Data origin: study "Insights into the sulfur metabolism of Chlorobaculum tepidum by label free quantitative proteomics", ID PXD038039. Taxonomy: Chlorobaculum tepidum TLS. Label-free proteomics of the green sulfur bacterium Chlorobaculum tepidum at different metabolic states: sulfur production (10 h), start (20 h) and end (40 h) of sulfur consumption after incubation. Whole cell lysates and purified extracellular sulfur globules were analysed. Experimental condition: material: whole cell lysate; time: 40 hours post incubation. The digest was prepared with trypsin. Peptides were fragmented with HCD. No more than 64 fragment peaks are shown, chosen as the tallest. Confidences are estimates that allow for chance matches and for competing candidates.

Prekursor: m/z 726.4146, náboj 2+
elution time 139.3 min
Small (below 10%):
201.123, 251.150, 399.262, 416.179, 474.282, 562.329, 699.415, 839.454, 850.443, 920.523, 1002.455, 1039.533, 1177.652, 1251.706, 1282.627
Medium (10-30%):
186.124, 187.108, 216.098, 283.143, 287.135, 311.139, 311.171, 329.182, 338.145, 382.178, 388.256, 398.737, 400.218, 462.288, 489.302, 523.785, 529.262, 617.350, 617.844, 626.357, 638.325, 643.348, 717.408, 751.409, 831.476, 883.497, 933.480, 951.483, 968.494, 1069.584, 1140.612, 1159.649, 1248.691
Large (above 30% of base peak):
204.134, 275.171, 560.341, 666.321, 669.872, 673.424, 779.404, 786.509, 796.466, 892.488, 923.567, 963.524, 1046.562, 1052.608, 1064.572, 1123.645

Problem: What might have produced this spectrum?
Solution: LSQAEHLLATLAGK - 0.99

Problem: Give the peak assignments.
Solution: 204.134 is y2, 275.171 is y3, 388.256 is y4, 489.302 is y5, 560.341 is y6, 673.424 is y7, 786.509 is y8, 923.567 is y9, 462.288 is y9^2, 1052.608 is y10, 1123.645 is y11, 562.329 is y11^2, 1251.706 is y12, 626.357 is y12^2, 669.872 is y13^2, 201.123 is b2, 329.182 is b3, 400.218 is b4, 529.262 is b5, 666.321 is b6, 779.404 is b7, 892.488 is b8, 963.524 is b9, 1064.572 is b10, 1177.652 is b11, 1248.691 is b12, 186.124 is y2-18, 187.108 is y2-17, 617.350 is y12-18^2, 617.844 is y12-17^2, 311.171 is b3-18, 1046.562 is b10-18, 523.785 is b10-18^2, 1159.649 is b11-18, 638.325 is a6, 751.409 is a7, 717.408 is precursor-18^2, 216.098 is internal SQ, 251.150 is internal HL, 287.135 is internal SQA, 338.145 is internal AEH, 399.262 is internal LLAT, 416.179 is internal SQAE

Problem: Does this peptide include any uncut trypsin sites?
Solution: No.

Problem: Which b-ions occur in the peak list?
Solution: b2, b3, b4, b5, b6, b7, b8, b9, b10, b11 and b12.